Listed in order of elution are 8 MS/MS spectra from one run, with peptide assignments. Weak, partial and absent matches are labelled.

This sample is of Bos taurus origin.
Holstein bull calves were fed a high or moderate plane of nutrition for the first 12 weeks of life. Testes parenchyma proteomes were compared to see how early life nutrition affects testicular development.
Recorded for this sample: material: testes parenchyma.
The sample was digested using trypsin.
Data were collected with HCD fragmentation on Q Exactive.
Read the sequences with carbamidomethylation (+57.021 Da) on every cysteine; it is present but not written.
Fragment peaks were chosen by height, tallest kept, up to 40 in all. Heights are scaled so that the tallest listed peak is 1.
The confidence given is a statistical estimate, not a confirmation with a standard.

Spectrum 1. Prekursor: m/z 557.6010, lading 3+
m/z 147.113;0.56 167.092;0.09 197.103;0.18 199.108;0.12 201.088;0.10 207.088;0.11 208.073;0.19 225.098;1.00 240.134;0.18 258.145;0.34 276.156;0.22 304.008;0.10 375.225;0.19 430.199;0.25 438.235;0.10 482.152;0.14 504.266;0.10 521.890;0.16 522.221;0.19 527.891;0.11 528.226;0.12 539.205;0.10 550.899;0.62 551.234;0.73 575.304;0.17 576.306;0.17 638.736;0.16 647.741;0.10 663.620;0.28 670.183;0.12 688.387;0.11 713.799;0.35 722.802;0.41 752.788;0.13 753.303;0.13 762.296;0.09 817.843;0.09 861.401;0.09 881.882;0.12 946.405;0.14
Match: EKPTPEQEDNQVEK [90%]
Elemental formula: C69H111N19O29; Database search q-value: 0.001; Protein's organism: Bos taurus
Labelled peaks:
m/z 147.11: y1+
m/z 240.13: b2-H2O+
m/z 258.15: b2+
m/z 276.16: y2+
m/z 375.23: y3+
m/z 438.24: b4-H2O+
m/z 551.23: y9-NH3++
m/z 861.40: y7+

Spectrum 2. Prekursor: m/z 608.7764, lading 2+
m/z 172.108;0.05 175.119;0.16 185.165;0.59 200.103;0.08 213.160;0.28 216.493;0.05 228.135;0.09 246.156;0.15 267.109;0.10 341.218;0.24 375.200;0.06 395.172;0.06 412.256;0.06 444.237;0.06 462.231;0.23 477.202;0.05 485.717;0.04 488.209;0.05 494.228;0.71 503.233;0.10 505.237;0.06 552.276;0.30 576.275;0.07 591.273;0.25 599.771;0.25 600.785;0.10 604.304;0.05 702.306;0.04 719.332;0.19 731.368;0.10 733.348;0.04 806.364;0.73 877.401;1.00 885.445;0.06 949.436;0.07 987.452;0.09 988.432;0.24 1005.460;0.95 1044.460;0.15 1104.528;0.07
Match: QPEEEVENSR [90%]
Elemental formula: C48H77N15O22; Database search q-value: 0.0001; Protein's organism: Bos taurus
Labelled peaks:
m/z 175.12: y1+
m/z 488.21: y4-NH3+
m/z 505.24: y4+
m/z 599.77: parent-H2O++
m/z 604.30: y5+
m/z 733.35: y6+

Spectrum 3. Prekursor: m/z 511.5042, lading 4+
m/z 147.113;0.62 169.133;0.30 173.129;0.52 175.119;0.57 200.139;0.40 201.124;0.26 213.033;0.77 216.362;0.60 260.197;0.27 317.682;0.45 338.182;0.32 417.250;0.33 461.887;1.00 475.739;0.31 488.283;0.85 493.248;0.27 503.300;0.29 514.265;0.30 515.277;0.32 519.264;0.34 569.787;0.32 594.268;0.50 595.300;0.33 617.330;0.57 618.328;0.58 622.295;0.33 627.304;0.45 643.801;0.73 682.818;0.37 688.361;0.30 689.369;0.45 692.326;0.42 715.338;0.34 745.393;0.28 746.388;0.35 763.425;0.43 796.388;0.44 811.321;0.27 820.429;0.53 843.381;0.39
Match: AKLDSFQDTGM(ox)DHHALLK [90%]
Elemental formula: C88H139N25O29S; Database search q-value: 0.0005; Protein's organism: Bos taurus
Labelled peaks:
m/z 147.11: y1+
m/z 200.14: b2+
m/z 260.20: y2+
m/z 515.28: b5+
m/z 519.26: y9++
m/z 569.79: y10++
m/z 595.30: y11-CH4SO++
m/z 627.30: y11++
m/z 682.82: y12-NH3++
Apparently also in the isolation window: VGGHAAEYGAEALER, charge 3, m/z 510.58; its peaks: y1+ 175.12, y4+ 488.28, b6+ 493.25, b7+ 622.30, y6+ 688.36

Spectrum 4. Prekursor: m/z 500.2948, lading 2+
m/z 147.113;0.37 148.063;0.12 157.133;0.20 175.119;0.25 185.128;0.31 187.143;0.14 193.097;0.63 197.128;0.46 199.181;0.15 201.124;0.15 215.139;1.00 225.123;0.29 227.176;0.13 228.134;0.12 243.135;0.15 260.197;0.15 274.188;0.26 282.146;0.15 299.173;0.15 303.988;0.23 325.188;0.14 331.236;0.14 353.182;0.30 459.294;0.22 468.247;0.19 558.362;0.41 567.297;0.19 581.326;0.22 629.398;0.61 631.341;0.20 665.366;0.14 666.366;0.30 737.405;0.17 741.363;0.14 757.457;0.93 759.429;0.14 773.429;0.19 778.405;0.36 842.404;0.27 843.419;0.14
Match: EIGAAVQALK [99%]
Elemental formula: C44H78N12O14; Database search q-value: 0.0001; Protein's organism: Bos taurus
Labelled peaks:
m/z 147.11: y1+
m/z 157.13: AL-CO internal
m/z 185.13: AL internal
m/z 215.14: a2+
m/z 225.12: b2-H2O+
m/z 228.13: VQ internal
m/z 243.14: b2+
m/z 260.20: y2+
m/z 282.15: b3-H2O+
m/z 299.17: AVQ internal
m/z 331.24: y3+
m/z 353.18: b4-H2O+
m/z 459.29: y4+
m/z 558.36: y5+
m/z 629.40: y6+
m/z 757.46: y8+
Apparently also in the isolation window: GVTCLSFSK, charge 2, m/z 499.75; its peaks: y4+ 468.25, y5+ 581.33, y6+ 741.36, y7+ 842.40

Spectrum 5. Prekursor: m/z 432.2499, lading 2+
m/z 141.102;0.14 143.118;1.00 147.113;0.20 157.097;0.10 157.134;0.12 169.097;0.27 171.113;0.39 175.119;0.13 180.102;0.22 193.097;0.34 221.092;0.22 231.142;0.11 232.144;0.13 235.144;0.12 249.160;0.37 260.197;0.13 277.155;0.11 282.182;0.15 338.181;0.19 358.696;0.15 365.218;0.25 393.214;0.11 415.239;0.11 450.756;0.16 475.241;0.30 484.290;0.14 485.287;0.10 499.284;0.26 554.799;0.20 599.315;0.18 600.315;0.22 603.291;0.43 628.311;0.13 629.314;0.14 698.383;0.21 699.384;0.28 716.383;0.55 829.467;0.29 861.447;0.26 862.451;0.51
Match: LM(ox)LTELK [50%]
Labelled peaks:
m/z 147.11: y1+
m/z 260.20: y2+
m/z 699.38: b6-H2O+
Apparently also in the isolation window: VGYIYVDHLSK, charge 3, m/z 431.90; its peaks: b2+ 157.10, y4+ 484.29, y5+ 599.32, y6+ 698.38, y7+ 861.45

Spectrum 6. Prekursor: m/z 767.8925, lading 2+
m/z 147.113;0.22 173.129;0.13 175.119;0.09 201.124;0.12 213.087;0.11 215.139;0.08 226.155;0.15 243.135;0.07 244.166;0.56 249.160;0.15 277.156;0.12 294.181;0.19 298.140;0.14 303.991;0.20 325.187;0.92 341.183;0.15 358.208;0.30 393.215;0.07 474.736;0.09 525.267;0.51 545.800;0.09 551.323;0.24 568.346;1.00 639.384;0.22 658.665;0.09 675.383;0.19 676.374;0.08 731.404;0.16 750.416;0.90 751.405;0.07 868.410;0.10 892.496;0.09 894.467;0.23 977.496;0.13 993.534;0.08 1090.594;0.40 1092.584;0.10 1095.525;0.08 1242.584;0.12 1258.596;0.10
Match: VTDEPVYGASILDR [90%]
Elemental formula: C67H107N17O24; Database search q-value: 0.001; Protein's organism: Bos taurus
Labelled peaks:
m/z 173.13: a2+
m/z 175.12: y1+
m/z 201.12: b2+
m/z 298.14: b3-H2O+
m/z 545.80: y10++
m/z 731.40: y7+
m/z 894.47: y8+
m/z 993.53: y9+
m/z 1090.59: y10+

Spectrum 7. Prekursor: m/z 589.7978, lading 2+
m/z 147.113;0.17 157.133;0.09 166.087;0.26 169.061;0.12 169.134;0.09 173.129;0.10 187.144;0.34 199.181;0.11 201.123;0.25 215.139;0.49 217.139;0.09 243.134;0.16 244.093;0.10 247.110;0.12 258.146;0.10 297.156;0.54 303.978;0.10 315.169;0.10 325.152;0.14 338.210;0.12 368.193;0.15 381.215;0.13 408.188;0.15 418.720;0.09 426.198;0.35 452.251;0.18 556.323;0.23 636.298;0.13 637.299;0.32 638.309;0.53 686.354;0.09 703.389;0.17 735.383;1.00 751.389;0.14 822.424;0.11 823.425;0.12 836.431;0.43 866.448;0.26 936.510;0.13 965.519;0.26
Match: EGGVTPWASFK [99%]
Elemental formula: C55H79N13O16; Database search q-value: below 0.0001; Protein's organism: Bos taurus
Labelled peaks:
m/z 147.11: y1+
m/z 169.06: b2-H2O+
m/z 244.09: b3+
m/z 258.15: GVT internal
m/z 315.17: GGVT internal
m/z 325.15: b4-H2O+
m/z 368.19: y6++
m/z 381.22: y3+
m/z 418.72: y7++
m/z 426.20: b5-H2O+
m/z 452.25: y4+
m/z 735.38: y6+
m/z 836.43: y7+

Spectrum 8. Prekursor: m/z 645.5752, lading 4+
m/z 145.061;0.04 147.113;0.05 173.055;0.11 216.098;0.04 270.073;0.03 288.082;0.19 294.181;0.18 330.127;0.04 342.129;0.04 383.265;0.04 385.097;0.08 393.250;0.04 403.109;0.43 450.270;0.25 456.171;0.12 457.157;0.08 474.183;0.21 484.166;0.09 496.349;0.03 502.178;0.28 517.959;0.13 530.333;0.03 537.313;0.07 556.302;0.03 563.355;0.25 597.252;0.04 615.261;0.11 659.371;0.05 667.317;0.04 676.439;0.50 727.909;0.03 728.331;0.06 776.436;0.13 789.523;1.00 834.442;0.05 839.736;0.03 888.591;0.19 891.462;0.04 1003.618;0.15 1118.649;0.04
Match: TNHSNIMDDPFIREHIEELLR [90%]
Elemental formula: C111H175N33O36S; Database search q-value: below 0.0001; Protein's organism: Bos taurus
Labelled peaks:
m/z 216.10: b2+
m/z 517.96: y12+++
m/z 530.33: y4+
m/z 556.30: y13+++
m/z 659.37: y5+
m/z 667.32: b6+
m/z 727.91: y11++
m/z 776.44: y12++
m/z 891.46: y14++
Apparently also in the isolation window: DGDDVIIIGVFK, charge 2, m/z 645.85; its peaks: y1+ 147.11, b2+ 173.06, b3+ 288.08, y2+ 294.18, y3+ 393.25, b4+ 403.11, y4+ 450.27, b5+ 502.18, y5+ 563.36, b6+ 615.26, y6+ 676.44, y7+ 789.52, y8+ 888.59, y9+ 1003.62, y10+ 1118.65